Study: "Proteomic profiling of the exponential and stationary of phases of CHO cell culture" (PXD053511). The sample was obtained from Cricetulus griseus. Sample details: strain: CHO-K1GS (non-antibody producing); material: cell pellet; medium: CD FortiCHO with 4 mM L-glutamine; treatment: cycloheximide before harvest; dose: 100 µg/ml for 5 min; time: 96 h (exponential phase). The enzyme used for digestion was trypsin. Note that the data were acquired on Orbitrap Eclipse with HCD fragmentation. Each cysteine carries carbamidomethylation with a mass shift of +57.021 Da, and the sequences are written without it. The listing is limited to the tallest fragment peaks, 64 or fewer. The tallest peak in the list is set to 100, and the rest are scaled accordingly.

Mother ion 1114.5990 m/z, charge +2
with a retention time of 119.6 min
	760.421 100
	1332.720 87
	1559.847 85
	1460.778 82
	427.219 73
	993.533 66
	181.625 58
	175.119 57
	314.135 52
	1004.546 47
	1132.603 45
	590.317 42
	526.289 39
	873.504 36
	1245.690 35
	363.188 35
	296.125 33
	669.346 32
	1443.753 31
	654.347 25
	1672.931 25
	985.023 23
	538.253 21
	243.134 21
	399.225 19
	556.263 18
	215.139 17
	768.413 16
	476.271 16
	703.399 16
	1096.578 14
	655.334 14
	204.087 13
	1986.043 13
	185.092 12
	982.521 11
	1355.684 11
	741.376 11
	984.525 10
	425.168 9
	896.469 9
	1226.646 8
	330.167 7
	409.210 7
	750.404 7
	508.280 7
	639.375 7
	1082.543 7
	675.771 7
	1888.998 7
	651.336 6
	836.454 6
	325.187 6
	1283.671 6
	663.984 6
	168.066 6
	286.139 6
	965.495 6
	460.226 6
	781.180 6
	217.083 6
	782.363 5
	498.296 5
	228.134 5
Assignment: IEPSEIVQSLQMLGLNLSEK (confidence 99%)
Chemical formula: C97H166N24O33S; Calculated monoisotopic mass: 2227.1770 Da; Precursor error: +2.9 ppm; Cleavages seen: 16 of 19; Precursor neutral mass: 2227.183 Da
Identified fragments: 185.092 = internal PS, 215.139 = a2, 217.083 = internal SE, 228.134 = internal VQ, 243.134 = b2, 296.125 = internal EPS-H2O, 314.135 = internal EPS, 330.167 = internal SEI, 363.188 = y3, 399.225 = a4, 409.210 = b4-H2O, 427.219 = b4, 460.226 = internal SLQM, 476.271 = y4, 526.289 = internal PSEIV, 538.253 = b5-H2O, 556.263 = b5, 590.317 = y5, 651.336 = b6-H2O, 654.347 = internal PSEIVQ, 669.346 = b6, 703.399 = y6, 750.404 = b7-H2O, 760.421 = y7, 768.413 = b7, 873.504 = y8, 896.469 = b8, 965.495 = b9-H2O, 984.525 = y18-H2O++, 985.023 = y18-NH3++, 993.533 = y18++, 1004.546 = y9, 1132.603 = y10, 1245.690 = y11, 1332.720 = y12, 1355.684 = b12, 1443.753 = y13-NH3, 1460.778 = y13, 1559.847 = y14, 1672.931 = y15, 1888.998 = y17, 1986.043 = y18